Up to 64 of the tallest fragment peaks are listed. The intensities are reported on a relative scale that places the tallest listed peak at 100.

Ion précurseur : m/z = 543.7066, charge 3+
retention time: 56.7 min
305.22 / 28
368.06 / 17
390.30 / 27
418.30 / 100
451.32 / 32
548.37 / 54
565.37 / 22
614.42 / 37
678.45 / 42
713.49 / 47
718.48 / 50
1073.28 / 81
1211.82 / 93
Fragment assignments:
mz,ion
305.22,intact tag
390.30,a1
418.30,b1
451.32,y1
548.37,y2
614.42,b3
713.49,b4
1211.82,y8
Likeliest peptide: [TMTpro]-LPVVIRVPK[TMTpro] (99%)
Elemental formula: C65[13C]14H139N15[15N]4O16
Calculated monoisotopic mass: 1628.0998 Da
Mass error: -1.1 ppm
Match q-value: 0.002
From protein: Signal peptide peptidase-like 2A (SPPL2A, Q8TCT8)
Position in protein: 383-391
Taxon: Homo sapiens
Observed mass: 1628.098 Da

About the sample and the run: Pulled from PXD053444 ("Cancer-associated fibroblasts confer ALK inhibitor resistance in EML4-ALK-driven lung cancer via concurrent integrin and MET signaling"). Species sampled: Homo sapiens. Recorded for this sample: run type: fraction series; extract: whole proteome (no phospho-enrichment); tmt channels: vehicle (DMSO) or ALK inhibitor (AL1), monoculture or coculture with fibroblasts, 4 replicates each; fraction: 11. Protein cleavage by trypsin. The instrument used was Q Exactive.